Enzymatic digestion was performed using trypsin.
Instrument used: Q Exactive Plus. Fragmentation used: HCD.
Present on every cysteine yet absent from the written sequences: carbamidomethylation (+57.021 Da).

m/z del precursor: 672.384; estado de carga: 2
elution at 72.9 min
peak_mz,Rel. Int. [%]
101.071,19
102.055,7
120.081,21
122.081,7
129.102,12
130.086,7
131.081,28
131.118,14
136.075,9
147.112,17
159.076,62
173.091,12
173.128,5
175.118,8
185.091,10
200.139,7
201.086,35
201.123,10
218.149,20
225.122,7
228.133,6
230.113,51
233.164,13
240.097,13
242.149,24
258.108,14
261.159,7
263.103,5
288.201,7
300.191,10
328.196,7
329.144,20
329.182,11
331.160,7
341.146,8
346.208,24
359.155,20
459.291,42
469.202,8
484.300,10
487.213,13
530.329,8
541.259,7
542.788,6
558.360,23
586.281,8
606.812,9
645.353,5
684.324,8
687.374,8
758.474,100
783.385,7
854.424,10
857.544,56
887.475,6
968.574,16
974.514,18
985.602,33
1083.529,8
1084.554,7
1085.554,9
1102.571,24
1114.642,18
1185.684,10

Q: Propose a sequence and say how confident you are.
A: SAAEQVSLVLQAK
Est. probability: 0.90

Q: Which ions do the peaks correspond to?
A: imm Q 101.071, imm E 102.055, y1-H2O 129.102, y1-NH3 130.086, a2 131.081, y1 147.112, b2 159.076, internal-AE-CO 173.091, y2-H2O 200.139, internal-AE 201.086, y2-NH3 201.123, y2 218.149, internal-QV 228.133, b3 230.113, internal-EQ-H2O 240.097, internal-LQ 242.149, internal-EQ 258.108, internal-VSL 300.191, y3-H2O 328.196, internal-AEQ 329.144, y3-NH3 329.182, a4 331.160, b4-H2O 341.146, y3 346.208, b4 359.155, y4 459.291, b5-H2O 469.202, y9-H2O++ 484.300, b5 487.213, y5 558.360, b6 586.281, y7 758.474, y8 857.544, y9-NH3 968.574, y9 985.602, y10 1114.642, y11 1185.684

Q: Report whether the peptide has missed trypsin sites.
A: None were missed.

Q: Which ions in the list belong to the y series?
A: y1, y2, y3, y4, y5, y7, y8, y9, y10 and y11.

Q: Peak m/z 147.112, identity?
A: m/z 147.112 is due to y1, that is, the last residue (K), charge 1+.